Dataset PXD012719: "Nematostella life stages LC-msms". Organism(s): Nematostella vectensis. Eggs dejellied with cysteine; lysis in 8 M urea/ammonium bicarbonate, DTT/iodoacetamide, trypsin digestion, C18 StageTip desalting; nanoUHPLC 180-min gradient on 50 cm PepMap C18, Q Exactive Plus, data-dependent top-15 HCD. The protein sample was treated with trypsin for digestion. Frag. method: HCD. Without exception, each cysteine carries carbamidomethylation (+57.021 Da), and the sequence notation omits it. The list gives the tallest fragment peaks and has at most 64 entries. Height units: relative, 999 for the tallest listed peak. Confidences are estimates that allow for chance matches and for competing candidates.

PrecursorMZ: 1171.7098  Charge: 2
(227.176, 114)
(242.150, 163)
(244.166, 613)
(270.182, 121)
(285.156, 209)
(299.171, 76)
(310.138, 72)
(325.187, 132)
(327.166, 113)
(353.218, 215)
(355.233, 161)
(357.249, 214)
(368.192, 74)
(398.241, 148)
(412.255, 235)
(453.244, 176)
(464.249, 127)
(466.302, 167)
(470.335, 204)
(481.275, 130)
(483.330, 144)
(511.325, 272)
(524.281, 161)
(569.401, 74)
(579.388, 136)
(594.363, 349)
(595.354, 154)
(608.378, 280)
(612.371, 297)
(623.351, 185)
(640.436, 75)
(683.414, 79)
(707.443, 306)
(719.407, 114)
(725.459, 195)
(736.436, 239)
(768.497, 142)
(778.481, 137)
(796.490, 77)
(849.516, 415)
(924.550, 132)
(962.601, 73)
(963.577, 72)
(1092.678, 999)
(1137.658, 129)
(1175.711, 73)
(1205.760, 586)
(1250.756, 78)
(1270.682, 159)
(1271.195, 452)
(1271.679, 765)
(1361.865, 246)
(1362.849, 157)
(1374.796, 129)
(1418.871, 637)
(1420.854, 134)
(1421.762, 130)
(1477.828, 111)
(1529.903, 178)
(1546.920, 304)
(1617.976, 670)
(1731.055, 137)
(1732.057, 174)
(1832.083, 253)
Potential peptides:
  LLQGVTIAQGGVLPNIQAVLLPK: 0.99
Modified residues: none | Elemental formula: C108H188N28O29 | Matched intensity: 68% | Bond coverage: 17 of 22 | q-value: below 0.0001 | Protein: Histone H2A (NEMVEDRAFT_v1g177240, A7RFQ0) | Residues: 96-118 | Taxon: Nematostella vectensis | Observed mass: 2341.405 Da
Fragment ions: 227.18 (b2), 242.15 (internal LQ), 244.17 (y2), 270.18 (internal GVL), 285.16 (internal QGV), 299.17 (internal LQG), 325.19 (internal LPN), 355.23 (b3), 357.25 (y3), 398.24 (internal LQGV), 412.26 (b4), 453.24 (internal PNIQ), 470.34 (y4), 483.33 (a5), 511.33 (b5), 524.28 (internal PNIQA), 569.40 (y5), 594.36 (b6-H2O), 612.37 (b6), 623.35 (internal PNIQAV), 640.44 (y6), 707.44 (b7-H2O), 725.46 (b7), 768.50 (y7), 778.48 (b8-H2O), 796.49 (b8), 924.55 (b9), 1092.68 (y10), 1137.66 (b12), 1205.76 (y11), 1250.76 (b13), 1361.87 (y13), 1418.87 (y14), 1529.90 (y15-NH3), 1546.92 (y15), 1617.98 (y16), 1731.06 (y17), 1732.06 (y17 M+1), 1832.08 (y18)